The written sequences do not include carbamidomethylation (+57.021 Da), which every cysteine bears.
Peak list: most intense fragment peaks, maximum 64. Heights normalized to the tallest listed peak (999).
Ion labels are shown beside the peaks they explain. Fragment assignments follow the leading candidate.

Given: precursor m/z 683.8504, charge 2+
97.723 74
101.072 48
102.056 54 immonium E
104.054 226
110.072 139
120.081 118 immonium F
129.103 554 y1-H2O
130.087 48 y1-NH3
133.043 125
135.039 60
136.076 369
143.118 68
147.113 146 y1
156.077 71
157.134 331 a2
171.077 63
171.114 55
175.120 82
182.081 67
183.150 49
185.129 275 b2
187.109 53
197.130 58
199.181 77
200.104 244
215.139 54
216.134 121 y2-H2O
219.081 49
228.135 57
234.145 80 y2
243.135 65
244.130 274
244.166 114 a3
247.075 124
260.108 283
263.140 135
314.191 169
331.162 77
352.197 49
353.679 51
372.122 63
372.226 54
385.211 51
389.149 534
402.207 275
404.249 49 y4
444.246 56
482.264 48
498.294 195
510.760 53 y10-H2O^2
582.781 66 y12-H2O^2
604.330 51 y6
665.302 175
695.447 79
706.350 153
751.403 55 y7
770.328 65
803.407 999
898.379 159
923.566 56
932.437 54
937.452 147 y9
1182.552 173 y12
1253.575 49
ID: IASGTGEFEAGISK (near certain)
Modifications: none; Formula: C59H95N15O22; Error: +6.3 ppm; Peptide ends: one end was not made by the enzyme; Order taken from the database: I1-A2, S3-T5, G6-E7, E9-A10, G11-I12

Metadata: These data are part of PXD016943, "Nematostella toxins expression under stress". Species: Nematostella vectensis. Recorded for this sample: material: whole polyps (3 females pooled); strain: North Carolina population; treatment: control (20 °C, normal conditions). Digest: trypsin. How were the spectra acquired? On Q Exactive, using HCD.